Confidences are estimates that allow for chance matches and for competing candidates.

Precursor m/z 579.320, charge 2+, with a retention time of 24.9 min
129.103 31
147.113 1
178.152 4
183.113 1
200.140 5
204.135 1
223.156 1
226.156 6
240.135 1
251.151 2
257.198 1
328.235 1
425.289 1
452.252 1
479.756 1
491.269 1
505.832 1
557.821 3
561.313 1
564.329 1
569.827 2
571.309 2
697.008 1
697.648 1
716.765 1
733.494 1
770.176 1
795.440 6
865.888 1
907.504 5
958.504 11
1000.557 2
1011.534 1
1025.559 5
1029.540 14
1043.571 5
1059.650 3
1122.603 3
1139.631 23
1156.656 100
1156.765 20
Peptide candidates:
1) KAYGASKTFGK [confident]
Monoisotopic mass: 1156.6241 Da
Matched intensity: 27%
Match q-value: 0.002
Protein match: Replication protein A 70 kDa DNA-binding subunit (RPA1, P27694)
Precursor neutral mass: 1156.625 Da
Residues the ladder does not order: G4-A5, S6-K7, T8-F9
Labelled peaks: 129.10 -> y1-H2O, 147.11 -> y1, 183.11 -> b2-NH3, 200.14 -> b2, 204.14 -> y2, 452.25 -> y4, 479.76 -> y9++, 491.27 -> b5, 795.44 -> y8, 958.50 -> y9, 1011.53 -> b10, 1029.54 -> y10

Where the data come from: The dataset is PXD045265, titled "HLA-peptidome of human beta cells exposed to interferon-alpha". Organism(s): Homo sapiens. Immunopeptidomics of the human ECN90 beta-cell line, resting or exposed to interferon-alpha, to see how the cytokine changes the HLA class I peptide repertoire. Only interferon-alpha-treated runs are present in this subset, with biological replicates split into odd and even HPLC fractions. Recorded for this sample: strain: ECN90 beta-cell line; material: pancreatic beta cells; treatment: interferon-alpha; fraction: even HPLC fractions pool. Protease digestion: not performed. Run on Q Exactive HF.